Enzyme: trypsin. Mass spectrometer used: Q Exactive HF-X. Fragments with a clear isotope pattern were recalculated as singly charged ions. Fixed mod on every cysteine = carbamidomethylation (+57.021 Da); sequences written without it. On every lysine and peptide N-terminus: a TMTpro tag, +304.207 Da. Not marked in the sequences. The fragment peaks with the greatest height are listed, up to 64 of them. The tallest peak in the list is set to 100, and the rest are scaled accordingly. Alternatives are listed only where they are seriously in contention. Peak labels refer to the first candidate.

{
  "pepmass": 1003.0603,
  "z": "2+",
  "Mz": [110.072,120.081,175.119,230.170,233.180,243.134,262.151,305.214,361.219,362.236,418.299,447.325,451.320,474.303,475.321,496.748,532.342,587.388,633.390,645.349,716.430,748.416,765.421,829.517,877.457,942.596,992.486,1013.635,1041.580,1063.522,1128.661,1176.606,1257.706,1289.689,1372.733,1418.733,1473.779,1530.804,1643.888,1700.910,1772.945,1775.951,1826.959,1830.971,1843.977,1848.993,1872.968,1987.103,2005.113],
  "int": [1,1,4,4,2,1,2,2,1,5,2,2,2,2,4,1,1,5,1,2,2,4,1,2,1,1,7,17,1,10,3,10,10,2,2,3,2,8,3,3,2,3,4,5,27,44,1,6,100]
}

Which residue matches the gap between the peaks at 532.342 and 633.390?
Taking the difference yields 101.048, in agreement with threonine (T), residue mass 101.048.

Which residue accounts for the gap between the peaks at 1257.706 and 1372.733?
The peaks are 115.027 apart, matching aspartate (D) with residue mass 115.027.

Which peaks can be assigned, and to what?
175.119 y1 +R, 262.151 y2 +S, 361.219 y3 +V, 474.303 y4 +L, 587.388 y5 +I, 716.430 y6 +E, 829.517 y7 +I, 942.596 y8 +I, 1013.635 y9 +A, 1128.661 y10 +D, 1257.706 y11 +E, 1372.733 y12 +D, 1473.779 y13 +T, 1530.804 y14 +G, 1643.888 y15 +L, 362.236 b1 +G, 475.321 b2 +L, 532.342 b3 +G, 633.390 b4 +T, 748.416 b5 +D, 877.457 b6 +E, 992.486 b7 +D, 1063.522 b8 +A, 1176.606 b9 +I, 1289.689 b10 +I, 1418.733 b11 +E, 447.325 a2, 2005.113 p, 305.214 tag ion

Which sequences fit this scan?
GLGTDEDAIIEILVSR (almost certain, 99%)